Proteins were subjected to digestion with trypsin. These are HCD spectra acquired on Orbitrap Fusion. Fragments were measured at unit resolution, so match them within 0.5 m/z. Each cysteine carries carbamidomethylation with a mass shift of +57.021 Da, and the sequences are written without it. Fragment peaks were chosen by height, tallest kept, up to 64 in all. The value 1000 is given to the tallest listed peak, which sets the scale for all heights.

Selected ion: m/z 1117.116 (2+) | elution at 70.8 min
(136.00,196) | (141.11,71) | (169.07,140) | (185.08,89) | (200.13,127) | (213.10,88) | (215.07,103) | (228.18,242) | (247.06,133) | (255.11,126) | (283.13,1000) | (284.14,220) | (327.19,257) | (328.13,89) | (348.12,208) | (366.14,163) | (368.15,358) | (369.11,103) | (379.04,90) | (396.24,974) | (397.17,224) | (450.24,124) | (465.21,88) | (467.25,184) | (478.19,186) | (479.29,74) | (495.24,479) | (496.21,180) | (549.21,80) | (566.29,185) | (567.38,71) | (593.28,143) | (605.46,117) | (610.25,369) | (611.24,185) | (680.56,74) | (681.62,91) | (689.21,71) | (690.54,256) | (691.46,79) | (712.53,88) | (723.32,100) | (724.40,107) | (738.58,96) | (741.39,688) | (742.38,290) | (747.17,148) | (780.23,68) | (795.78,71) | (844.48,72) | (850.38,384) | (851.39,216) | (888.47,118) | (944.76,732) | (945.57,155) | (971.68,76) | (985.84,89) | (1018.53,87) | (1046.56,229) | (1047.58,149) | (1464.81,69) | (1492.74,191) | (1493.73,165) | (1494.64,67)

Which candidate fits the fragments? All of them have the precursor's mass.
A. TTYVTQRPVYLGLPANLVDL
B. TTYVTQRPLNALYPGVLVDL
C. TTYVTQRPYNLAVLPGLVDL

Option A. Count the b and y ions that match: 14 for A, 8 for B and 7 for C.

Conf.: 98%
Peak labels:
247.06: y2
741.39: y7
366.14: b3
465.21: b4
566.29: b5
850.38: b7
1046.56: b9
605.46: b10²⁺
690.54: b12²⁺
1492.74: b13
944.76: b17²⁺
723.32: y7-H2O
724.40: y7-NH3
185.08: b2-H2O
348.12: b3-H2O
549.21: b5-NH3
1018.53: a9
1464.81: a13
136.00: Y immonium
567.38: b5 iso1
742.38: y7 iso1
851.39: b7 iso1
1047.58: b9 iso1
1493.73: b13 iso1